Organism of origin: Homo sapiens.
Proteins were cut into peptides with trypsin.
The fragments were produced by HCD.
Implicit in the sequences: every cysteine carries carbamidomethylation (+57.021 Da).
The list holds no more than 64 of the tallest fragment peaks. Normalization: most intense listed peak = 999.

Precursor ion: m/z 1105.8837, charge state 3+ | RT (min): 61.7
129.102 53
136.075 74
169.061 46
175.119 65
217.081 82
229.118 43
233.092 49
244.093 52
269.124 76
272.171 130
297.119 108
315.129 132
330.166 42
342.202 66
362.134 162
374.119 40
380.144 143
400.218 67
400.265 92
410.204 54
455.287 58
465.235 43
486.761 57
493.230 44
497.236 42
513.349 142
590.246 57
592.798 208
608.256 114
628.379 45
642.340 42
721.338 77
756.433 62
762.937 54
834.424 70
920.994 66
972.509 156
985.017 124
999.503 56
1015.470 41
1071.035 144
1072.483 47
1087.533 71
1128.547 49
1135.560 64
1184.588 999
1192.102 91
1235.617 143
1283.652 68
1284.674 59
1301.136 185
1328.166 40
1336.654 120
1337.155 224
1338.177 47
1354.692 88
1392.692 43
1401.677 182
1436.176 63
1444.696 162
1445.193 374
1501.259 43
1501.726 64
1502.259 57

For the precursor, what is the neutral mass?
By the relation M = (m/z − 1.00728) × 3, M is 3314.629 Da.

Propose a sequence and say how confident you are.
* YSEIDIILLKGDVEEDEAVPDSEQDIKPR: firm

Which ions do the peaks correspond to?
1184.588 [y10]; 592.798 [y10++]; 362.134 [b3-H2O]; 972.509 [y8]; 380.144 [b3]; 513.349 [y4]; 272.171 [y2]; 608.256 [b5]; 400.265 [y3]; 1354.692 [y12]; 217.081 [int. SE]; 721.338 [b6]; 136.075 [imm Y]; 1087.533 [y9]; 834.424 [b7]; 1283.652 [y11]; 400.218 [int. KGDV]; 342.202 [int. IDI]; 175.119 [y1]; 756.433 [y6]; 455.287 [int. IDII]; 590.246 [b5-H2O]; 486.761 [y8++]; 244.093 [int. QD]; 233.092 [b2-H2O]; 628.379 [y5]; 493.230 [b4]; 229.118 [int. ID]; 465.235 [a4]; 330.166 [int. SEI]; 642.340 [y11++]; 374.119 [int. EED]

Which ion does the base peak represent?
m/z 1184.588 is assigned as y10, that is, the last 10 residues (PDSEQDIKPR), charge 1+.

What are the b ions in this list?
b3, b4, b5, b6 and b7.

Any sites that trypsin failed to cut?
n = 1; after K10.